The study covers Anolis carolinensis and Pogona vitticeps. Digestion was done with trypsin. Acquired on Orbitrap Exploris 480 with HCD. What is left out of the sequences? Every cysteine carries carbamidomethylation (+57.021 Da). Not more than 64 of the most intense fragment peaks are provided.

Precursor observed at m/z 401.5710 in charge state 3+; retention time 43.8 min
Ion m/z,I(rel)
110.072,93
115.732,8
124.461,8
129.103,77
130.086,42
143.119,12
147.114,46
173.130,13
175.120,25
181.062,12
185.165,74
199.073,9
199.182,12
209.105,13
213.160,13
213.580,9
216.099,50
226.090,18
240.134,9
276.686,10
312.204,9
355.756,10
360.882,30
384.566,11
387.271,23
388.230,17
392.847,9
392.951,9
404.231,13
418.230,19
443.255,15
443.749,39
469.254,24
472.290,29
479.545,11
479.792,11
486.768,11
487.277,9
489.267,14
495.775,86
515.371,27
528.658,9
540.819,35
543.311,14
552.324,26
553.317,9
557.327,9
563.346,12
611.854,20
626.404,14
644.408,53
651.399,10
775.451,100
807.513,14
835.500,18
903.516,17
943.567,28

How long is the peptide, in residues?
Its length is 10 residues.

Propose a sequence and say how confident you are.
VLSQMEKIVR
ID confidence: 99%

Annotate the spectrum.
775.451 -> y6, 495.775 -> y8++, 185.165 -> a2, 644.408 -> y5, 216.099 -> int. SQ, 443.749 -> y7-NH3++, 515.371 -> y4, 552.324 -> y9++, 175.120 -> y1, 387.271 -> y3, 903.516 -> y7, 388.230 -> y6++, 443.255 -> y7-H2O++, 626.404 -> y5-H2O, 543.311 -> y9-H2O++, 213.160 -> b2, 486.768 -> y8-H2O++

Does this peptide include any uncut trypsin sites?
Missed sites: 1, after K7.

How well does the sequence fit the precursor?
Calc. m/z 401.5690, error +4.9 ppm.